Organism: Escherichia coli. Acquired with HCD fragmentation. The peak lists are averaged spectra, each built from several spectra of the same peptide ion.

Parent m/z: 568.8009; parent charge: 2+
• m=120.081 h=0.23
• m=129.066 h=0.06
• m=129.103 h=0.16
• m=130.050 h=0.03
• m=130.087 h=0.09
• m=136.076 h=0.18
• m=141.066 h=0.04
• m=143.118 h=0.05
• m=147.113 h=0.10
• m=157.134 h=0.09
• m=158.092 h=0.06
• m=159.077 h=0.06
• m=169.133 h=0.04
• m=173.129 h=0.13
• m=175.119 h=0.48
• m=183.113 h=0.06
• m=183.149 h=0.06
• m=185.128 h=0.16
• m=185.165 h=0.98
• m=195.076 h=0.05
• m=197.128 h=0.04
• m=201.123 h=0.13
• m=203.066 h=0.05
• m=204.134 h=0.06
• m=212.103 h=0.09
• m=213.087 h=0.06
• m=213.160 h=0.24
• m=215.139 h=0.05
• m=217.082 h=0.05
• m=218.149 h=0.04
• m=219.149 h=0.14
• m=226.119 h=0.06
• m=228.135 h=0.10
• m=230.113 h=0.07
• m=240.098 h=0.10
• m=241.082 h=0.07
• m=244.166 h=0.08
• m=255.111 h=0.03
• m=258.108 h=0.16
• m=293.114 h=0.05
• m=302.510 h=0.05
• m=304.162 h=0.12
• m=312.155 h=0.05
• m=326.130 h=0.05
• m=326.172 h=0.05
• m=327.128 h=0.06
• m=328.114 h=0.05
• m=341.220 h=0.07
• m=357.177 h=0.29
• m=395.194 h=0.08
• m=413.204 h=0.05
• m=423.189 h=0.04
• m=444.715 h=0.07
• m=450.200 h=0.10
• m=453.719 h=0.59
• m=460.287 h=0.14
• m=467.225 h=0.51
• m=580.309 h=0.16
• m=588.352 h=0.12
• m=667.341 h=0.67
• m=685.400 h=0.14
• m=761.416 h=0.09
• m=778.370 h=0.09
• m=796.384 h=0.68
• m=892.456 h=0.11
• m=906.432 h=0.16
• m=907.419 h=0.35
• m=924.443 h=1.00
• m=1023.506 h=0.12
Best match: LVQESIYER
Match probability: 0.99
Explained intensity: 71%; Backbone bonds with an ion: 8 of 8; Protein match: Aldehyde dehydrogenase B (aldB, P37685); Protein positions: 314-322; Order not shown by the fragments: none
Peak assignments: 924.443: y7 | 185.165: a2 | 796.384: y6 | 667.341: y5 | 453.719: y7-18^2 | 467.225: y3 | 175.119: y1 | 907.419: y7-17 | 357.177: int(VQE) | 213.160: b2 | 136.076: immonium Y | 906.432: y7-18 | 580.309: y4 | 258.108: int(QE) | 173.129: int(SI-28) | 201.123: int(SI) | 304.162: y2 | 1023.506: y8 | 450.200: y3-17 | 240.098: int(QE-18) | 228.135: int(VQ) | 778.370: y6-18 | 230.113: int(QE-28) | 341.220: b3 | 183.113: int(SI-18) | 158.092: y1-17 | 217.082: int(ES) | 293.114: int(YE)